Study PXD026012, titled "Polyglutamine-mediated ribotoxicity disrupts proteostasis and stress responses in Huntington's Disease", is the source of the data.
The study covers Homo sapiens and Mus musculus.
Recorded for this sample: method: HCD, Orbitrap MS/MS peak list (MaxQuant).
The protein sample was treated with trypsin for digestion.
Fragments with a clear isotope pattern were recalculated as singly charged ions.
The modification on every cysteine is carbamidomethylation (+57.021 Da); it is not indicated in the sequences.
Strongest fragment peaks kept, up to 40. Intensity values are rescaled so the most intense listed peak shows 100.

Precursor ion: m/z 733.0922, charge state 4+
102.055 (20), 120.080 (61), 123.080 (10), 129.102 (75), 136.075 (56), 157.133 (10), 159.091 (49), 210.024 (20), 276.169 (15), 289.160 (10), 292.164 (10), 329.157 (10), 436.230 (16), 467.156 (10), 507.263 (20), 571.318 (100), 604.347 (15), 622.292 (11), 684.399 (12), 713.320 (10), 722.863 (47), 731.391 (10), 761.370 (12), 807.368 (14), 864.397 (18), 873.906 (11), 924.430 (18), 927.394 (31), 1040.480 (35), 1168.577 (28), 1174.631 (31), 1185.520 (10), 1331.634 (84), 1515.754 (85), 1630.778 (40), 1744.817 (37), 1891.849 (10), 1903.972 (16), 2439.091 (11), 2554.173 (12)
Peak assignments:
289.160,y3 +GGR
436.230,y4 +F
507.263,y5 +A
622.292,y6 +D
927.394,y9 +GM[+15.9949]T
1040.480,y10 +L
1168.577,y11 +K
1331.634,y12 +Y
722.863,y13++ +L
1515.754,y14 +A
1630.778,y15 +D
1744.817,y16 +N
1891.849,y17 +M[+15.9949]
276.169,b2 +FK
761.370,b6
1185.520,b9 +YNM[+15.9949]
864.397,y16-NH3++
292.164,internal-YK
102.055,immonium E
120.080,immonium F
136.075,immonium Y
Putative IDs:
1. FKLEENYNM[+15.9949]NDALYKLGM[+15.9949]TDAFGGR	99%
Theoretical neutral mass: 2928.3422 Da; Error: -0.9 ppm; Explained intensity: 60%; Bonds covered: 15 of 24; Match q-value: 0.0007; Order not shown by the fragments: F1-K2, L3-N6, Y7-N8, G17-T19, G23-R25